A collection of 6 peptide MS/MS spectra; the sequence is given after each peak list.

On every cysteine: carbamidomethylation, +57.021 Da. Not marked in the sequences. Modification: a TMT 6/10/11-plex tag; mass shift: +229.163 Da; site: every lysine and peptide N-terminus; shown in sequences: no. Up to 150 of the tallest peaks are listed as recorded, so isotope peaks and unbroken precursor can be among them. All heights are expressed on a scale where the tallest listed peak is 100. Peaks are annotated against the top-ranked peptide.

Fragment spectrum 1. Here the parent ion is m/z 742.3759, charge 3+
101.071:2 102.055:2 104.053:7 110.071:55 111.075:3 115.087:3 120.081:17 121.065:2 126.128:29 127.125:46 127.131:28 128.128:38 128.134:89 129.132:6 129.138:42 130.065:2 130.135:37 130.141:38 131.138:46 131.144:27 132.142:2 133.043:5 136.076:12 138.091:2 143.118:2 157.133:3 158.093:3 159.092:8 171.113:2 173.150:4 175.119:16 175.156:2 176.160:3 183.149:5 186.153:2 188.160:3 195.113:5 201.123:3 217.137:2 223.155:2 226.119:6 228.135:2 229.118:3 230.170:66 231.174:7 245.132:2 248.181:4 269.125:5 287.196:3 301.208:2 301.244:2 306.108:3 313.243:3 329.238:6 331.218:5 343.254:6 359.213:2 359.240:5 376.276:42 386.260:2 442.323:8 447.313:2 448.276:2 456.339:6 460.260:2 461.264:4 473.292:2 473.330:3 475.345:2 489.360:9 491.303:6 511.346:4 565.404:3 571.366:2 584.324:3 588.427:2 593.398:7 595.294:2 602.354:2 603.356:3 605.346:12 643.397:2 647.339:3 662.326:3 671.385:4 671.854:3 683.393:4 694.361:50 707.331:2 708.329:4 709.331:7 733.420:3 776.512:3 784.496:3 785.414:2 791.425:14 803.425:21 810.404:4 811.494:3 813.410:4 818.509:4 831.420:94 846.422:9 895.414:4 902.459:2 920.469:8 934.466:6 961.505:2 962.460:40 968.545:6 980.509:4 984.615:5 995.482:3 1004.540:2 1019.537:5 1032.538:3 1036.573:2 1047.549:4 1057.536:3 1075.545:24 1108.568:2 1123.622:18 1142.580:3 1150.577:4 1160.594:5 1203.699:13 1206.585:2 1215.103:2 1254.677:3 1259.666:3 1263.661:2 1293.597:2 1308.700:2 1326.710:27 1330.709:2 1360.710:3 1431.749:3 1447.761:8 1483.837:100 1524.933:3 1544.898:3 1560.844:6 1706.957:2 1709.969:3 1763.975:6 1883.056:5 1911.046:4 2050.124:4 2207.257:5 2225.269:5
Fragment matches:
376.28: y(1) +K
491.30: y(2) +D
605.35: y(3) +N
791.43: y(4) +W
920.47: y(5) +E
1019.54: y(6) +V
1150.58: y(7) +M
1263.66: y(8) +L
331.22: b(1) +T
694.36: b(4) +FTD
831.42: b(5) +H
962.46: b(6) +M
1075.55: b(7) +L
1206.59: b(8) +M
473.29: y(2)-H2O
902.46: y(5)-H2O
813.41: b(5)-H2O
1057.54: b(7)-H2O
803.43: a(5)
934.47: a(6)
1047.55: a(7)
201.12: internal VE-CO
217.14: internal ML-CO
229.12: internal VE
245.13: internal ML
102.06: imm(E)
104.05: imm(M)
110.07: imm(H)
120.08: imm(F)
159.09: imm(W)
230.17: whole tag
126.13: tag reporter
127.13: tag reporter
127.13: tag reporter
128.13: tag reporter
128.13: tag reporter
129.13: tag reporter
129.14: tag reporter
130.14: tag reporter
130.14: tag reporter
131.14: tag reporter
131.14: tag reporter
111.08: imm(H) isotope
132.14: tag reporter isotope
231.17: whole tag isotope
Peptide: TFTDHMLMVEWNDK, firm
Chemical formula: C94[13C]8H155N21[15N]2O28S2
Precursor error: -0.2 ppm
Share of listed intensity explained: 64%
Bonds covered: 11 of 13

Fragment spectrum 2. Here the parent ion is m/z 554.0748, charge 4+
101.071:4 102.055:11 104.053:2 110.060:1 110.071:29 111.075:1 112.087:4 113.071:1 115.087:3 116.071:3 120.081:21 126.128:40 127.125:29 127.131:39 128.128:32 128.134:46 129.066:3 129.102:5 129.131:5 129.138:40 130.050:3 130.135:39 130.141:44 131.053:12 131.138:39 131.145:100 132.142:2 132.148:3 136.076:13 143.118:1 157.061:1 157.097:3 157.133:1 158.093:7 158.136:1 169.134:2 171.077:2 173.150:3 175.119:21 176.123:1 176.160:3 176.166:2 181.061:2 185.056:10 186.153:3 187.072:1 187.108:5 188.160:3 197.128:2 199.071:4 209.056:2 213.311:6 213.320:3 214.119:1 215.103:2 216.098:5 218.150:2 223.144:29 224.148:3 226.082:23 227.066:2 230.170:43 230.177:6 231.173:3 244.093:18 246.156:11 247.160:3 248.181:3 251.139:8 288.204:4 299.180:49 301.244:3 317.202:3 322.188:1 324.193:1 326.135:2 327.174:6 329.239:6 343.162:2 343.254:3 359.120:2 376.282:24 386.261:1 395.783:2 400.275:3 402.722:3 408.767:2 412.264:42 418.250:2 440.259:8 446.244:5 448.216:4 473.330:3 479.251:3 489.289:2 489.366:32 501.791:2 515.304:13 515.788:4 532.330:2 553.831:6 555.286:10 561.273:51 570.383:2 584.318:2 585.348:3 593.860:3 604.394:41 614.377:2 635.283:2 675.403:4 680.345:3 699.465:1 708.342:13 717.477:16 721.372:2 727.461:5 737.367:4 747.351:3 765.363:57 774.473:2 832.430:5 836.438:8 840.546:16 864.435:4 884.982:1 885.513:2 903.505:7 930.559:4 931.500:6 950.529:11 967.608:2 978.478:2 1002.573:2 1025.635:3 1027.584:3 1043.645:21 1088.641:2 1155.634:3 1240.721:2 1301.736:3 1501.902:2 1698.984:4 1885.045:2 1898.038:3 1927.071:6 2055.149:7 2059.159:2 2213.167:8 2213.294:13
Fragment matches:
175.12: y(1) +R
288.20: y(2) +L
408.77: y(5)++ +KGN
593.86: y(8)++ +QLE
1301.74: y(9) +D
1698.98: y(12) +QLR
1885.05: y(14) +AD
329.24: b(1) +V
400.28: b(2) +A
515.30: b(3) +D
1027.58: b(7)
1155.63: b(8) +Q
158.09: y(1)-NH3
585.35: y(8)-NH3++
301.24: a(1)
101.07: imm(Q)
102.06: imm(E)
112.09: imm(R-NH3)
230.17: whole tag
126.13: tag reporter
127.13: tag reporter
127.13: tag reporter
128.13: tag reporter
128.13: tag reporter
129.13: tag reporter
129.14: tag reporter
130.14: tag reporter
130.14: tag reporter
131.14: tag reporter
131.15: tag reporter
132.14: tag reporter isotope
132.15: tag reporter isotope
176.12: y(1) isotope
231.17: whole tag isotope
Peptide: VADQLRDQLEKGNLR, good
Chemical formula: C89[13C]8H167N27[15N]2O29
Precursor error: +0.3 ppm
Share of listed intensity explained: 42%
Bonds covered: 9 of 14

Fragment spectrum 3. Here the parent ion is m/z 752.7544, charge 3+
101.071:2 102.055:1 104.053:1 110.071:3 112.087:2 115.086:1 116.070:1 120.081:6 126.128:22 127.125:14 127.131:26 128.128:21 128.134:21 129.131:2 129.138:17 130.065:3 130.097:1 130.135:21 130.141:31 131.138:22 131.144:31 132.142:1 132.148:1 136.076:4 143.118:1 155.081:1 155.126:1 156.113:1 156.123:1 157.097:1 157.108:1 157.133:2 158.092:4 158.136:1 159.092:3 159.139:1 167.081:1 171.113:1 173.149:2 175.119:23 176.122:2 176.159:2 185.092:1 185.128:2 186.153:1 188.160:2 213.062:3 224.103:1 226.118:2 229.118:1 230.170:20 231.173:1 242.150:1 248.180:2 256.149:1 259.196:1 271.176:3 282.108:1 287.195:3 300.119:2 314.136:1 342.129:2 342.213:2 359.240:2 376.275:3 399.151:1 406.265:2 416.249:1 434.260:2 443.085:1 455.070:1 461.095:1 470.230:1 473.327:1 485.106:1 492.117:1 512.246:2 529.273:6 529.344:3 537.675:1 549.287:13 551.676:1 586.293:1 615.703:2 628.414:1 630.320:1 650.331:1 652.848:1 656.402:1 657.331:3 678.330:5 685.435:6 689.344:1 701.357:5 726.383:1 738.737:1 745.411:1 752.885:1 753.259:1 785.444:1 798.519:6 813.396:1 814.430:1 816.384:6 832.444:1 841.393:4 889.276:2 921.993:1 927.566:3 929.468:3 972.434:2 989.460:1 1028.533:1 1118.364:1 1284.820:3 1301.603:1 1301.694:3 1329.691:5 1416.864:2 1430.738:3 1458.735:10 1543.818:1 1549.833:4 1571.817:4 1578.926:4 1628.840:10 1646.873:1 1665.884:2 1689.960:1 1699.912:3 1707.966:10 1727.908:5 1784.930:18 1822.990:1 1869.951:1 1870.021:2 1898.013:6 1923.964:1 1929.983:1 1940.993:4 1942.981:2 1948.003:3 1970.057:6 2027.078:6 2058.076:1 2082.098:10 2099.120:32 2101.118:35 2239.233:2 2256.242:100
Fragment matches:
175.12: y(1) +R
359.24: y(3) +AL
529.34: y(5) +GI
628.41: y(6) +V
685.44: y(7) +G
798.52: y(8) +L
927.57: y(9) +E
1284.82: y(10) +K
1578.93: y(12) +YM
1707.97: y(13) +E
1822.99: y(14) +D
1970.06: y(15) +F
287.20: b(1) +G
434.26: b(2) +F
549.29: b(3) +D
678.33: b(4) +E
841.39: b(5) +Y
972.43: b(6) +M
1329.69: b(7) +K
1458.74: b(8) +E
1571.82: b(9) +L
1628.84: b(10) +G
1727.91: b(11) +V
1784.93: b(12) +G
1898.01: b(13) +I
157.11: y(1)-H2O
158.09: y(1)-NH3
271.18: y(2)-NH3
342.21: y(3)-NH3
1689.96: y(13)-H2O
416.25: b(2)-H2O
259.20: a(1)
406.27: a(2)
650.33: a(4)
813.40: a(5)
1301.69: a(7)
1430.74: a(8)
1543.82: a(9)
1699.91: a(11)
1870.02: a(13)
2256.24: parent
242.15: internal GIA
102.06: imm(E)
104.05: imm(M)
112.09: imm(R-NH3)
120.08: imm(F)
136.08: imm(Y)
230.17: whole tag
126.13: tag reporter
127.13: tag reporter
127.13: tag reporter
128.13: tag reporter
128.13: tag reporter
129.13: tag reporter
129.14: tag reporter
130.14: tag reporter
130.14: tag reporter
131.14: tag reporter
131.14: tag reporter
132.14: tag reporter isotope
132.15: tag reporter isotope
176.12: y(1) isotope
231.17: whole tag isotope
Peptide: GFDEYMKELGVGIALR, firm
Chemical formula: C97[13C]8H168N22[15N]2O28S
Precursor error: +1.1 ppm
Share of listed intensity explained: 72%
Bonds covered: 14 of 15

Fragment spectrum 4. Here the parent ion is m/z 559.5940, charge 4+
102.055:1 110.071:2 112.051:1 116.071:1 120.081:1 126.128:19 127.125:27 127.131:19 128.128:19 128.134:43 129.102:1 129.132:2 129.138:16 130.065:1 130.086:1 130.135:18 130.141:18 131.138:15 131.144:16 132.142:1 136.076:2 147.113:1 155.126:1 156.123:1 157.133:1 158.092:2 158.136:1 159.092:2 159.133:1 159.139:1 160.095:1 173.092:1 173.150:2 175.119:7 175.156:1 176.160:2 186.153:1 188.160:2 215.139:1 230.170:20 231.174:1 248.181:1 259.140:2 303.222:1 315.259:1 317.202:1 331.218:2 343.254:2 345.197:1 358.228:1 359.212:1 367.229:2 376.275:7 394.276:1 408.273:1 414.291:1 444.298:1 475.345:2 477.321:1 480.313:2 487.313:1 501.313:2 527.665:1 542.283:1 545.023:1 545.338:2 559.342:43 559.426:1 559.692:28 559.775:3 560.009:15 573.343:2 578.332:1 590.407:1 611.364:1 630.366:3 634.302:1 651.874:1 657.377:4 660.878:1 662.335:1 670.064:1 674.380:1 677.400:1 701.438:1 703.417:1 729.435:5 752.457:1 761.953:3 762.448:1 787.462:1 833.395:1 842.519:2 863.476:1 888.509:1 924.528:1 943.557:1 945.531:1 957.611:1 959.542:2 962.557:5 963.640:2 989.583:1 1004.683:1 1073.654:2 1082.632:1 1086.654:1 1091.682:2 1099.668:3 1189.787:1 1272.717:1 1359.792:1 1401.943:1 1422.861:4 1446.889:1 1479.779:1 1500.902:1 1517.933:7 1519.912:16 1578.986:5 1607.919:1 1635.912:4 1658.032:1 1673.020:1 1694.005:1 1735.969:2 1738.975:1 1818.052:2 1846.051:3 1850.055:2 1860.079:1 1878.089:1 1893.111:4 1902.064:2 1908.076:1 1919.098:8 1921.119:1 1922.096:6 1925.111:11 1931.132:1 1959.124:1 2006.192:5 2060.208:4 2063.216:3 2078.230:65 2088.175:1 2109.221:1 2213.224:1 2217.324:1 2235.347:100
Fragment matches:
376.28: y(1) +K
475.35: y(2) +V
963.64: y(4) +MK
611.36: y(6)++ +EE
1578.99: y(7) +K
1694.01: y(8) +D
1893.11: y(10) +AQ
343.25: b(1) +L
414.29: b(2) +A
657.38: b(4) +QD
1272.72: b(7) +KEE
1860.08: b(10) +MKV
315.26: a(1)
2235.35: parent
102.06: imm(E)
230.17: whole tag
126.13: tag reporter
127.13: tag reporter
127.13: tag reporter
128.13: tag reporter
128.13: tag reporter
129.13: tag reporter
129.14: tag reporter
130.14: tag reporter
130.14: tag reporter
131.14: tag reporter
131.14: tag reporter
132.14: tag reporter isotope
231.17: whole tag isotope
Peptide: LAQDKEEMKVK, good
Chemical formula: C88[13C]16H179N19[15N]4O27S
Precursor error: -0.5 ppm
Share of listed intensity explained: 51%
Bonds covered: 8 of 10

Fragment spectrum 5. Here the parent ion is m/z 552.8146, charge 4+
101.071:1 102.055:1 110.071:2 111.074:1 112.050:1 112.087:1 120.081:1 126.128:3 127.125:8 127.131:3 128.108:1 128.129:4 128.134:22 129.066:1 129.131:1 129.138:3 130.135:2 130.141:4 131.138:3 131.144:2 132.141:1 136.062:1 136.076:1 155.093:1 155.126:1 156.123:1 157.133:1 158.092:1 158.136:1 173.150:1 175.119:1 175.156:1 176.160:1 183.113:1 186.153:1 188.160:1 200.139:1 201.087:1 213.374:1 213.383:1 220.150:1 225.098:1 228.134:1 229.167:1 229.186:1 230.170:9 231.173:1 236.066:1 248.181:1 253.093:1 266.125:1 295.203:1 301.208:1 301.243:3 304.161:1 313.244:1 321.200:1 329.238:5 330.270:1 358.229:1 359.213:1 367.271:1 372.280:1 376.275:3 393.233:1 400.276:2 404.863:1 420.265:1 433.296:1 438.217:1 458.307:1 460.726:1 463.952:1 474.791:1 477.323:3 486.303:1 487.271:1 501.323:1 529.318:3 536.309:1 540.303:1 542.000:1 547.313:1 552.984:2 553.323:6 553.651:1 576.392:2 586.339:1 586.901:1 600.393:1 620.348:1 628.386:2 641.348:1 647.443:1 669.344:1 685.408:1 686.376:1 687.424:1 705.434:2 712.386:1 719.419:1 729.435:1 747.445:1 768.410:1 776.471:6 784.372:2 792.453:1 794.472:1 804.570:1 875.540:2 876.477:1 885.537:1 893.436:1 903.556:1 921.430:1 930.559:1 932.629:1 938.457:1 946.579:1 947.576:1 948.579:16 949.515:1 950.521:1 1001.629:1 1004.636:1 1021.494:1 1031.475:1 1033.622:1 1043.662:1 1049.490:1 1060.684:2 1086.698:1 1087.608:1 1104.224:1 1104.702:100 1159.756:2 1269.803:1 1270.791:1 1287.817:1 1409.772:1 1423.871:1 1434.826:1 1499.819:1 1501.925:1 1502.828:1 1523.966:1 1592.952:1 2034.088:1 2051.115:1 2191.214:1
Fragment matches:
376.28: y(1) +K
367.27: y(2)++ +K
804.57: y(3) +A
932.63: y(4) +Q
1060.68: y(5) +Q
1159.76: y(6) +V
1287.82: y(7) +Q
393.23: b(1) +Y
540.30: b(2) +F
669.34: b(3) +E
784.37: b(4) +D
921.43: b(5) +H
1049.49: b(6) +Q
458.31: y(4)-NH3++
1043.66: y(5)-NH3
1270.79: y(7)-NH3
1031.48: b(6)-H2O
641.35: a(3)
893.44: a(5)
1021.49: a(6)
101.07: imm(Q)
102.06: imm(E)
110.07: imm(H)
120.08: imm(F)
136.08: imm(Y)
230.17: whole tag
126.13: tag reporter
127.13: tag reporter
127.13: tag reporter
128.13: tag reporter
128.13: tag reporter
129.13: tag reporter
129.14: tag reporter
130.14: tag reporter
130.14: tag reporter
131.14: tag reporter
131.14: tag reporter
111.07: imm(H) isotope
132.14: tag reporter isotope
231.17: whole tag isotope
Peptide: YFEDHQVQQAKK, good
Chemical formula: C92[13C]12H161N22[15N]3O27
Precursor error: -0.7 ppm
Share of listed intensity explained: 32%
Bonds covered: 11 of 11

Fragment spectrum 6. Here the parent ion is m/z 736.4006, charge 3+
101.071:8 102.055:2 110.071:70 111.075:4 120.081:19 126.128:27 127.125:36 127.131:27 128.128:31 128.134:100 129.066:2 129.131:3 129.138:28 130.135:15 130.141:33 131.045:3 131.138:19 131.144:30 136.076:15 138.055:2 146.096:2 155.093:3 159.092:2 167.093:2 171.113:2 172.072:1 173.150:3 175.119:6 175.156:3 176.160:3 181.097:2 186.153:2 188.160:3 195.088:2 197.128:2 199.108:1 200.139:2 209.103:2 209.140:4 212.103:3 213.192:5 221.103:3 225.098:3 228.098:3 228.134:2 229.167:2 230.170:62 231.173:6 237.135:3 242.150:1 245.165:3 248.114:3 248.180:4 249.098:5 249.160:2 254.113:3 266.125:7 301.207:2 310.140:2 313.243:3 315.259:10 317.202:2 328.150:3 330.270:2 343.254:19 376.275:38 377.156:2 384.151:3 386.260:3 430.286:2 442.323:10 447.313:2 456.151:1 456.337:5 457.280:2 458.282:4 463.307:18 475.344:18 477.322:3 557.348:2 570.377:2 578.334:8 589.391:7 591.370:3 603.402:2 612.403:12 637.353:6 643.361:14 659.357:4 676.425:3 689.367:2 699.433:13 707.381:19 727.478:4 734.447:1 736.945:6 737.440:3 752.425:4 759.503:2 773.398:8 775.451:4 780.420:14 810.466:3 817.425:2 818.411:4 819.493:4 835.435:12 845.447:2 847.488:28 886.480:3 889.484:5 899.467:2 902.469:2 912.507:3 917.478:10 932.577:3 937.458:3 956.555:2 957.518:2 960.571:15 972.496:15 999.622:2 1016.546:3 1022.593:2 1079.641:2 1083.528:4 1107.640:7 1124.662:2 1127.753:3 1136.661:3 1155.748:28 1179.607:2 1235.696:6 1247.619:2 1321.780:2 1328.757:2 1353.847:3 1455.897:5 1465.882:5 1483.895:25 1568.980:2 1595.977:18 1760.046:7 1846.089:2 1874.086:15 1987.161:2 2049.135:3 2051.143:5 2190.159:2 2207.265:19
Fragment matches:
376.28: y(1) +K
463.31: y(2) +S
578.33: y(3) +D
707.38: y(4) +E
835.44: y(5) +Q
972.50: y(6) +H
1247.62: y(8) +FQ
343.25: b(1) +I
442.32: b(2) +V
589.39: b(3) +F
676.43: b(4) +S
847.49: b(6) +GN
960.57: b(7) +L
1107.64: b(8) +F
1235.70: b(9) +Q
689.37: y(4)-H2O
817.43: y(5)-H2O
818.41: y(5)-NH3
1083.53: y(7)-NH3
315.26: a(1)
819.49: a(6)
932.58: a(7)
1079.64: a(8)
101.07: imm(Q)
102.06: imm(E)
110.07: imm(H)
120.08: imm(F)
230.17: whole tag
126.13: tag reporter
127.13: tag reporter
127.13: tag reporter
128.13: tag reporter
128.13: tag reporter
129.13: tag reporter
129.14: tag reporter
130.14: tag reporter
130.14: tag reporter
131.14: tag reporter
131.14: tag reporter
111.08: imm(H) isotope
231.17: whole tag isotope
Peptide: IVFSGNLFQHQEDSK, firm
Chemical formula: C94[13C]8H157N23[15N]2O29
Precursor error: +0.5 ppm
Share of listed intensity explained: 61%
Bonds covered: 13 of 14

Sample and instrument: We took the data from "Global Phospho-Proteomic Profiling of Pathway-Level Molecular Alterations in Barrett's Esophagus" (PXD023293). The material is from Homo sapiens. Enzyme: trypsin. Tandem mass spectra were obtained on Q Exactive HF-X. The software merged each recognised isotope cluster into one peak at charge 1.